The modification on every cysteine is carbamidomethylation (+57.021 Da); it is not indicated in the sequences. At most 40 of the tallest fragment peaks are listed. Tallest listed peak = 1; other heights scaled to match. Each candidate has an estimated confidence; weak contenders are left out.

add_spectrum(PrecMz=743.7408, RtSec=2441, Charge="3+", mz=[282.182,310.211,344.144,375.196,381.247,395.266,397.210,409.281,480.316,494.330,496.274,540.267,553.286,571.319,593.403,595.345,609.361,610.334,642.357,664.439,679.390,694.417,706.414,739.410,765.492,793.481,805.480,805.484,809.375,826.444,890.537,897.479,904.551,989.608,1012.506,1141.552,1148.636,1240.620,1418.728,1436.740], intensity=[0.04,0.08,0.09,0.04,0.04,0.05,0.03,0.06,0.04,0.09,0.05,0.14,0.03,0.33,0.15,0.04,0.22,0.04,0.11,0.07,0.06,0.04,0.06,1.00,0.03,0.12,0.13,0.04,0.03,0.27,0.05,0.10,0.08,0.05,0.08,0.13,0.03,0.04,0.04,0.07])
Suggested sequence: LAPIVVAEPVVEDASPAPVAER [very strong, 99%]
PTMs: none
Monoisotopic mass: 2228.2052 Da
Cleavages seen: 16 of 21
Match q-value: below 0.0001
Protein's organism: Caulobacter vibrioides
Neutral mass: 2228.201 Da
Residues whose order the peaks leave open: L1-P3, P18-V19, A20-R22
Labelled peaks:
  282.18 b3
  310.21 internal-PIV
  344.14 internal-VED
  375.20 y3
  381.25 internal-APIV
  395.27 b4
  397.21 internal-VAEP
  409.28 internal-PIVV
  480.32 internal-PIVVA
  494.33 b5
  540.27 internal-PVVED
  571.32 y5
  593.40 b6
  609.36 internal-PIVVAE
  642.36 y6
  664.44 b7
  739.41 y7
  765.49 a8
  793.48 b8
  826.44 y8
  890.54 b9
  897.48 y9
  989.61 b10
  1012.51 y10
  1141.55 y11
  1240.62 y12
  1418.73 y14-H2O
  1436.74 y14

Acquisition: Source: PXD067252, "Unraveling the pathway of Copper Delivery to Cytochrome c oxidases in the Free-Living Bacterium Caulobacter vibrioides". Sample source (organism): Caulobacter vibrioides NA1000. The sample: strain: NA1000; material: whole cells. Proteolysis was carried out with trypsin. Instrument | timsTOF Pro.